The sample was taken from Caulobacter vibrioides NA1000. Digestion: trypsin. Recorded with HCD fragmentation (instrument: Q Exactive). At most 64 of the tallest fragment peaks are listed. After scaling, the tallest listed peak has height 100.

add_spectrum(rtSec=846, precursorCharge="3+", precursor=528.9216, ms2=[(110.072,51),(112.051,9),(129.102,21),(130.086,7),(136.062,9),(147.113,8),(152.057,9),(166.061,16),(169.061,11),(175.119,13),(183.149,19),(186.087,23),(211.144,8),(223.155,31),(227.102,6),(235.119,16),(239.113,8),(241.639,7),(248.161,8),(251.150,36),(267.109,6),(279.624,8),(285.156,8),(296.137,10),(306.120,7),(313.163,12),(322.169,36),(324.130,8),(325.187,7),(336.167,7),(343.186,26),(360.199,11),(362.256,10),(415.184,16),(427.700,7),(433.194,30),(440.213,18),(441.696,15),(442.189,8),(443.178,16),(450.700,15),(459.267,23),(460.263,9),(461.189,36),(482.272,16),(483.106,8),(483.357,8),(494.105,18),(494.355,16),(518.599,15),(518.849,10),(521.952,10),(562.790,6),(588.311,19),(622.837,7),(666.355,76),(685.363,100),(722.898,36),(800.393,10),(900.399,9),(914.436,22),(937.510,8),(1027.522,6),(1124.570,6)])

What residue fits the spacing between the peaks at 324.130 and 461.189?
The match is histidine (H): gap 137.059, residue mass 137.059.

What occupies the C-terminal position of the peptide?
It is arginine (R).

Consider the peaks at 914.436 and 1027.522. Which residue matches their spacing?
The gap is 113.086, which matches leucine or isoleucine (L/I), residue mass 113.084.

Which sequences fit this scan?
1. (+27.99)-HTGHPLNDPEVNAR: probable, 85%
2. other: outside chance, 15%

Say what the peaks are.
110.07 → imm. H
166.06 → b1
175.12 → y1
183.15 → PL-CO internal
186.09 → NA internal
211.14 → PL internal
227.10 → PE internal
235.12 → HP internal
239.11 → a2
267.11 → b2
279.62 → b5 2+
285.16 → VNA internal
296.14 → a3
306.12 → b3-H2O
324.13 → b3
325.19 → PLN internal
336.17 → b6 2+
343.19 → y6 2+
360.20 → y3
433.19 → a4
440.21 → PLND internal
441.70 → b8-H2O 2+
442.19 → b8-NH3 2+
443.18 → b4-H2O
450.70 → b8 2+
459.27 → y4
461.19 → b4
562.79 → y10 2+
588.31 → y5
685.36 → y6
800.39 → y7
900.40 → b8
914.44 → y8
1027.52 → y9
1124.57 → y10

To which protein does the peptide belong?
Isoleucine--tRNA ligase (ileS, Q9AAA5), residues 522 to 535.

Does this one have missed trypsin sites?
No.

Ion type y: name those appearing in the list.
y1, y3, y4, y5, y6, y7, y8, y9 and y10.

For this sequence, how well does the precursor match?
Compared with the calculated m/z (528.9220), the error amounts to -0.7 ppm.